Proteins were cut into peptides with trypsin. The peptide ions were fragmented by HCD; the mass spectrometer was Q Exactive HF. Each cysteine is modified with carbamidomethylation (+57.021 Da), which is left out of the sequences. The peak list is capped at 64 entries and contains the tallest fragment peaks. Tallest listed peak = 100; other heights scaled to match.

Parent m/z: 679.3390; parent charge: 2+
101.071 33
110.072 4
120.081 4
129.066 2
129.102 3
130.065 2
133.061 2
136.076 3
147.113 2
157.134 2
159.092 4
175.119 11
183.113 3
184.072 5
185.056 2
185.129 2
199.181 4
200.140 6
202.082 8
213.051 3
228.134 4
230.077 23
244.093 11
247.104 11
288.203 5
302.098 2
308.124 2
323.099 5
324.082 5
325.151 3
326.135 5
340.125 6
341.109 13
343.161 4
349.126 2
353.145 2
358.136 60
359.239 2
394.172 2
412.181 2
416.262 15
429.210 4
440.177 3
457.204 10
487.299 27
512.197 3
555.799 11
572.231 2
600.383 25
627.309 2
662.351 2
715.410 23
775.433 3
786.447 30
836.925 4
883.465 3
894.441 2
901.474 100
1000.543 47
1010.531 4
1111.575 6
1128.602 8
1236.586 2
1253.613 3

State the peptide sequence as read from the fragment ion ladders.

Since the precursor at m/z 679.3390 has charge 2+, its neutral mass is 1356.663 Da.

y series, read from the C-terminus, starting from water plus a proton (19.018):
y1 175.119: +156.101 = R
y2 288.203: +113.084 = L/I
y3 359.239: +71.036 = A
y4 416.262: +57.023 = G
y5 487.299: +71.037 = A
y6 600.383: +113.084 = L/I
y7 715.410: +115.027 = D
y8 786.447: +71.037 = A
y9 901.474: +115.027 = D
y10 1000.543: +99.069 = V
y11 1128.602: +128.059 = Q
MH+ exceeds the last y ion by 229.07, corresponding to maybe D + N; order not shown

Take a proton (1.007) as the start and read the b series from the N-terminus:
b2 230.077: +229.070 = maybe D + N; order not shown
b3 358.136: +128.059 = Q
b4 457.204: +99.068 = V
b5 572.231: +115.027 = D

Combined: [229.070 Da]QVDADLAGALR. These steps give only the mass of each gap. Mass does not tell L from I, so L stands for either.

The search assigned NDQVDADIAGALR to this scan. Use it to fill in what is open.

ND accounts for the 229.070 gap (calc. 229.070).
The whole peptide comes to 1356.663 Da, against 1356.663 measured.

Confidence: 0.99
Interpreted peaks: y1 = 175.119 | y2 = 288.203 | y3 = 359.239 | y4 = 416.262 | y5 = 487.299 | y6 = 600.383 | y7 = 715.410 | y8 = 786.447 | y9 = 901.474 | y10 = 1000.543 | y11 = 1128.602 | b2 = 230.077 | b3 = 358.136 | b4 = 457.204 | b5 = 572.231 | y9-H2O = 883.465 | y11-NH3 = 1111.575 | y11-H2O++ = 555.799 | b2-NH3 = 213.051 | b3-H2O = 340.125 | b3-NH3 = 341.109 | b4-NH3 = 440.177 | a2 = 202.082 | a4 = 429.210 | int. AG = 129.066 | int. IA-CO = 157.134 | int. IA = 185.129 | int. QV-CO = 200.140 | int. QV = 228.134 | int. DQ = 244.093 | int. DAD = 302.098 | int. DQV = 343.161 | imm Q = 101.071